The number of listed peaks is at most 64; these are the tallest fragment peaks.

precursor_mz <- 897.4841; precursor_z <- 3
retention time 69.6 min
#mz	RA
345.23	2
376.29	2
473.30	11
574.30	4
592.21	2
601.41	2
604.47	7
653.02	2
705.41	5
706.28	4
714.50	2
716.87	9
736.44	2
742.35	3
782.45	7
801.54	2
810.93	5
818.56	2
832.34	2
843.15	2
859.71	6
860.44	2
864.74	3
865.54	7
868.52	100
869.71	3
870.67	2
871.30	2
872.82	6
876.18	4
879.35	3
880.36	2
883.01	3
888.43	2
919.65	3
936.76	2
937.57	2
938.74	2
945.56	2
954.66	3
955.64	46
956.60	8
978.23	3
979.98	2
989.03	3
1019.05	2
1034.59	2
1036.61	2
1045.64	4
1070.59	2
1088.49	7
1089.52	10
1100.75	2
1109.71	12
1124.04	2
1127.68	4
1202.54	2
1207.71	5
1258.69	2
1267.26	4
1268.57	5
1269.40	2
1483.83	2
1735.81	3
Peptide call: [TMT6plex]-DVYEK[TMT6plex]NPQMGDPGSLQPK[TMT6plex]
Conf.: 99%
Theoretical neutral mass: 2689.4354 Da
Error: -1.8 ppm
Cleavages seen: 11 of 17
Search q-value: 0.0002
Organism: Homo sapiens
Order not shown by the fragments: V2-E4, K5-N6, P7-Q8, P12-G13, P17-K18
Ions assigned: 473.30 [y2], 714.50 [y4], 801.54 [y5], 955.64 [y7], 1127.68 [y9], 1258.69 [y10], 1483.83 [y12], 742.35 [y12++], 978.23 [y14++], 345.23 [b1], 736.44 [b4], 1207.71 [b6], 604.47 [b6++], 716.87 [b8++], 782.45 [b9++], 810.93 [b10++], 1735.81 [b11], 868.52 [b11++], 989.03 [b14++], 1045.64 [b15++], 1109.71 [b16++], 937.57 [y7-H2O], 1036.61 [b15-H2O++], 938.74 [y7-H2O isotope], 956.60 [y7 isotope]

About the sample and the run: The biological source of the sample is Homo sapiens. Conditions of this sample: fraction: 2. Digestion was done with trypsin. Instrument: Orbitrap Fusion Lumos (fragmentation by CID). Fragment tolerance: 0.5 m/z.